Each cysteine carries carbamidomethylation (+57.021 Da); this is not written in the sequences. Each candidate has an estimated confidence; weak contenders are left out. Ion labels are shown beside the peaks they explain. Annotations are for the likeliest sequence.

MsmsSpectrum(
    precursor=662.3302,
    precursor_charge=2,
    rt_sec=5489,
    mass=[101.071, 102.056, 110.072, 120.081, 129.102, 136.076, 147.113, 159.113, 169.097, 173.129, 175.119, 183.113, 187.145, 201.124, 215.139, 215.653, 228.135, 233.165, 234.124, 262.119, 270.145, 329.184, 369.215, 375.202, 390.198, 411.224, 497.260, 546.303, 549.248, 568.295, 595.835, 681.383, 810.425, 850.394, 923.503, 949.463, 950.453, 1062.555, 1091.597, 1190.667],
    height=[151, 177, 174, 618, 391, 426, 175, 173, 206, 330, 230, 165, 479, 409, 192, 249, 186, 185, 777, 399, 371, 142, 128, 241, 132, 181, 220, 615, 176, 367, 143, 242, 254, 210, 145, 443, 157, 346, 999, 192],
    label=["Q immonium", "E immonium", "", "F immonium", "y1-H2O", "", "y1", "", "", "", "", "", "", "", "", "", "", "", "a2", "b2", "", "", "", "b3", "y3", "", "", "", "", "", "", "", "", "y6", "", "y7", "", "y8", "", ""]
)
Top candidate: NFIVW(diox)LEDQK
Estimated confidence: 85%
Modifications: dioxidation on W5
Formula: C61H90N14O19
Monoisotopic mass: 1322.6507 Da
Precursor mass error: -3.6 ppm
Share of listed intensity explained: 34%
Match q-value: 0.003
From protein: RNA transcription, translation and transport factor protein (RTRAF, Q9CQE8)
Protein positions: 27-36
Protein's organism: Mus musculus
Precursor neutral mass: 1322.646 Da
Order not shown by the fragments: N1-F2, W5-E7, D8-Q9

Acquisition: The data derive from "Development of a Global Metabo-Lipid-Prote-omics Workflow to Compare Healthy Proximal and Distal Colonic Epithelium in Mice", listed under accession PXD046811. Taxon: Mus musculus. Experimental condition: genotype: wild type; health: healthy. Proteins were proteolysed with trypsin. Fragment spectra were generated by HCD and measured on Q Exactive HF-X.